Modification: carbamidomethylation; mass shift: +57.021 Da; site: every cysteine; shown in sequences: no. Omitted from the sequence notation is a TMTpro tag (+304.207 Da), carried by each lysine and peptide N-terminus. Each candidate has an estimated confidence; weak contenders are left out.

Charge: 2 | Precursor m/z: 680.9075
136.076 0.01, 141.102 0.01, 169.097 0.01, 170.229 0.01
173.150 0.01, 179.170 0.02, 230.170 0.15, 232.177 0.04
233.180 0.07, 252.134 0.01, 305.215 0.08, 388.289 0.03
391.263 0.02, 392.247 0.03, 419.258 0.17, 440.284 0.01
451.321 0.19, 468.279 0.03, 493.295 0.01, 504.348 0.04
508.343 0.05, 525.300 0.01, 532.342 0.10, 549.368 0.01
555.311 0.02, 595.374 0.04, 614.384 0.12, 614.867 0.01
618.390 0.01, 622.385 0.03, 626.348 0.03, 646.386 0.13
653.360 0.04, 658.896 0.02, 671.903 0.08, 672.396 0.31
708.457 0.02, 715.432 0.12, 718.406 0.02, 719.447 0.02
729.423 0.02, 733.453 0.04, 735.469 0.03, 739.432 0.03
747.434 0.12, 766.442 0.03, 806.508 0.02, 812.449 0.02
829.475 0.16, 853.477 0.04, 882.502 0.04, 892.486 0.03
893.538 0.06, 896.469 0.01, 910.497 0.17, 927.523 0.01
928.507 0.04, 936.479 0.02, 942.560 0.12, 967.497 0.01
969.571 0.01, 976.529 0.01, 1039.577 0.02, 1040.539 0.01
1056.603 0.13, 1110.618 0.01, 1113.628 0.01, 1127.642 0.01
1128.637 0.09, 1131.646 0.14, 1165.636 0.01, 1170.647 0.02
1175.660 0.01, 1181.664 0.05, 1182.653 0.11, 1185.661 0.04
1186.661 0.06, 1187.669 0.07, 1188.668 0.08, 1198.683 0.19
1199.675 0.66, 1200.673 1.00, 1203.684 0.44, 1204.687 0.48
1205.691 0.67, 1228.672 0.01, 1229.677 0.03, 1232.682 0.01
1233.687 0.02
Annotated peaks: p-NH3^2 (672.396), y1 (451.321), b6 (910.497), p-H2O^2 (671.903), cleaved tag (305.215), y2 (508.343), b5 (853.477), a6 (882.502), b3 (626.348), b6-H2O (892.486), b4 (739.432), y3 (622.385), y4 (735.469), b1 (392.247), y5 (806.508), b2 (555.311), y6 (969.571), Imm-Y (136.076)
Assignment: SYALNGK (confidence 75%); YGQLSGK (confidence 10%)
The fragments do not clearly separate these candidates.

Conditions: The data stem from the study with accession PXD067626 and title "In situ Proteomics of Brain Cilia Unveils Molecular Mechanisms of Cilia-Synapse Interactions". The sample was taken from Mus musculus. Sample conditions: extract: streptavidin-enriched biotinylated proteins; fraction: fraction 8. Peptides were produced with trypsin as the protease. For these spectra the fragmentation method was HCD.